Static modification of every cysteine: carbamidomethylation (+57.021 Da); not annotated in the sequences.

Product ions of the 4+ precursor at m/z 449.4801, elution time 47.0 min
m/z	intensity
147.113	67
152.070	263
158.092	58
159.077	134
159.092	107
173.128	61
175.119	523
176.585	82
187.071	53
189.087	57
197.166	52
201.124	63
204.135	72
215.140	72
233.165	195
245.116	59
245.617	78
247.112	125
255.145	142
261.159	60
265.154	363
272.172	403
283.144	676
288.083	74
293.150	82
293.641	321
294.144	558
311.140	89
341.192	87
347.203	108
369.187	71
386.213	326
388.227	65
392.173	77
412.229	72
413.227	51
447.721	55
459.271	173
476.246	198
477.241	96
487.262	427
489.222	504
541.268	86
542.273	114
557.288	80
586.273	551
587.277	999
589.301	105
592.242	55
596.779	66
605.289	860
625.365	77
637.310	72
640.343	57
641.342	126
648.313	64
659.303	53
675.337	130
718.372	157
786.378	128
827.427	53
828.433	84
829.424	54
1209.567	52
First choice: KIEEHQESLDVTNPR, 0.99
Modified residues: none
Precursor error: +0.3 ppm
Explained intensity: 27%
Measured neutral mass: 1793.891 Da
Assignments:
* 605.289 = b10++
* 175.119 = y1
* 487.262 = y4
* 272.172 = y2
* 386.213 = y3
* 255.145 = y2-NH3
* 369.187 = y3-NH3
* 596.779 = b10-NH3++
* 648.313 = y11++
* 158.092 = y1-NH3
* 447.721 = b7++
* 1209.567 = b10

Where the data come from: The sample comes from Rattus norvegicus. Sample details: strain: Sprague-Dawley; material: liver; treatment: none (standard diet alone); dose: 0 mg/kg body weight; medium: standard diet; time: 12 weeks. The digest was prepared with trypsin. Fragmentation by HCD; spectra measured on Q Exactive.